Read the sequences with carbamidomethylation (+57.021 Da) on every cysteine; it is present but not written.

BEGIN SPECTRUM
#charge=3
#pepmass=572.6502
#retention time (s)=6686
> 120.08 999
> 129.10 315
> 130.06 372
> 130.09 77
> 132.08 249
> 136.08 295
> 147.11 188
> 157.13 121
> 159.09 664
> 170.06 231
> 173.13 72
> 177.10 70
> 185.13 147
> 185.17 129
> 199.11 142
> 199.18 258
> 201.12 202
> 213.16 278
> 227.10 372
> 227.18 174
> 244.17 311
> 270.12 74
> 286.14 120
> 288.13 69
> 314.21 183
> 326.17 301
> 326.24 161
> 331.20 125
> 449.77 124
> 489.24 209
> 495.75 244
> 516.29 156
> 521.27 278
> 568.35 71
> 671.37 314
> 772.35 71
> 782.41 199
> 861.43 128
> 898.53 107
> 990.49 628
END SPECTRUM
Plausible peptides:
- WTVLLIPDKEPYNK, 90%
Share of listed intensity explained: 38%
Cleavages seen: 4 of 13
Protein's organism: Caenorhabditis elegans
Precursor neutral mass: 1714.929 Da
Order not shown by the fragments: W1-T2, V3-I6, P7-E10, P11-N13
Peak annotations:
W immonium 159.09
y8 990.49
y1-H2O 129.10
int. IPD 326.17
Y immonium 136.08
y4 521.27
y8^2 495.75
y1 147.11
int. TVL 314.21
int. VLL 326.24
y1-NH3 130.09
b2-H2O 270.12
b2 288.13

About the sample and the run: The sample derives from Caenorhabditis elegans. Recorded for this sample: material: whole animals, neuronal proteins labelled by TurboID; genotype: pan-neuronal pkc-1(A160E) gain of function; pan-neuronal TurboID; time: young adult; extract: streptavidin-enriched proteins, total peptides. Proteolytic enzyme: trypsin. Precursors were fragmented using HCD; instrument: Q Exactive HF.